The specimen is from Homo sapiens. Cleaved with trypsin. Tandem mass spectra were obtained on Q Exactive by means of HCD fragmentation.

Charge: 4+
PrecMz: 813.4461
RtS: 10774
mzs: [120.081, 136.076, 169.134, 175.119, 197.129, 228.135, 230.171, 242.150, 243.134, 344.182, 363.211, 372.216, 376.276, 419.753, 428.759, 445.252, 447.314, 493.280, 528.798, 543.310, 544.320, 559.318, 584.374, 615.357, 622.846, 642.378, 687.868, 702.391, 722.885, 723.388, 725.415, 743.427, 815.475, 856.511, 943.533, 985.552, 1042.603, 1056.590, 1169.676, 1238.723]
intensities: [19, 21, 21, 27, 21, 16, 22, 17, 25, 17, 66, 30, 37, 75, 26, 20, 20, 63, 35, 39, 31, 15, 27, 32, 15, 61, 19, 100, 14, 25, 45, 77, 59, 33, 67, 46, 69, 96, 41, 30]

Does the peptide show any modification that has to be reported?
Yes. To report: a TMT 6/10/11-plex tag on the N-terminus.

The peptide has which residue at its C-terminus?
Arginine, i.e. R.

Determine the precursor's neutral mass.
3249.755 Da, calculated as (m/z − 1.00728) × 4.

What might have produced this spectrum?
1. [TMT6plex]-AQNVTLEAILQNATSDNPVVQLSAVQAAR 0.99

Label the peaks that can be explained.
175.119 is y1, 445.252 is y4, 544.320 is y5, 615.357 is y6, 702.391 is y7, 815.475 is y8, 943.533 is y9, 1042.603 is y10, 1238.723 is y12, 543.310 is b3, 642.378 is b4, 743.427 is b5, 856.511 is b6, 985.552 is b7, 1056.590 is b8, 1169.676 is b9, 725.415 is b5-H2O, 169.134 is internal PV-CO, 197.129 is internal PV, 228.135 is internal VQ, 242.150 is internal LQ, 243.134 is internal LE, 344.182 is internal TLE, 230.171 is tag ion

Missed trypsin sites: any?
No, none.